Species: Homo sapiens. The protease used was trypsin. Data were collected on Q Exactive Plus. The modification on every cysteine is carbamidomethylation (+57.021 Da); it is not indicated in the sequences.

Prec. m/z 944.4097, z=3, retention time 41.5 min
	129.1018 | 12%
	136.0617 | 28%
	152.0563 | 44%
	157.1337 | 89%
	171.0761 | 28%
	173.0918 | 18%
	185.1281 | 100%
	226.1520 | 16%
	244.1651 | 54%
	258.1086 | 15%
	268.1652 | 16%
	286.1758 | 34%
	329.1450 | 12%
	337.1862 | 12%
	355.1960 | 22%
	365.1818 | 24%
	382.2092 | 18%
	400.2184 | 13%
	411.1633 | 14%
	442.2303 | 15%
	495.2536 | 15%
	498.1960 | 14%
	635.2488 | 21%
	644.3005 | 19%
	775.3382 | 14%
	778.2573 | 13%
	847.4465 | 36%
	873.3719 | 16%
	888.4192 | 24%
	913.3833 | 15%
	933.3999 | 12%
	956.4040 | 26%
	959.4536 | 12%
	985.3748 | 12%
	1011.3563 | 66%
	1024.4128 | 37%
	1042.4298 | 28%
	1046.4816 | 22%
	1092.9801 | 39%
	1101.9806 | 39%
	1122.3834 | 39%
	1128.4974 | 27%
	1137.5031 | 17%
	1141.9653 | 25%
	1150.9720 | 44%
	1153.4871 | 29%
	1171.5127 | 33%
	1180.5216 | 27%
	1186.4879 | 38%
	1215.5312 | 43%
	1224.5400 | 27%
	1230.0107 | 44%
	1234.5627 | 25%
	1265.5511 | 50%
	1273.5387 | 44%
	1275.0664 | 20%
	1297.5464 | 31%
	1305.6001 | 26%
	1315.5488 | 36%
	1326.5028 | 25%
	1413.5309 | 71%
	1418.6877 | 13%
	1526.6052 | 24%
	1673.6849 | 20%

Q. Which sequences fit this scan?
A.
  LATSSASSQSHTFISSVESECHSS[+79.9663]PK	good

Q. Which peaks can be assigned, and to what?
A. 129.1018 -> y1-18, 157.1337 -> a2, 173.0918 -> internal AT, 185.1281 -> b2, 244.1651 -> y2, 268.1652 -> b3-18, 286.1758 -> b3, 355.1960 -> b4-18, 400.2184 -> y4-98, 411.1633 -> y3, 442.2303 -> b5-18, 498.1960 -> y4, 635.2488 -> y5, 644.3005 -> b13-18^2, 778.2573 -> y6-17, 913.3833 -> y8-98, 956.4040 -> y16^2, 1011.3563 -> y8, 1042.4298 -> y9-98, 1101.9806 -> y20-98^2, 1122.3834 -> y9-18, 1137.5031 -> y21-98^2, 1141.9653 -> y20-18^2, 1150.9720 -> y20^2, 1186.4879 -> y21^2, 1224.5400 -> y23-98^2, 1230.0107 -> y22^2, 1273.5387 -> y23^2, 1275.0664 -> y24-98^2, 1305.6001 -> b13, 1315.5488 -> y12-98, 1326.5028 -> y11, 1413.5309 -> y12, 1418.6877 -> b14, 1526.6052 -> y13, 1673.6849 -> y14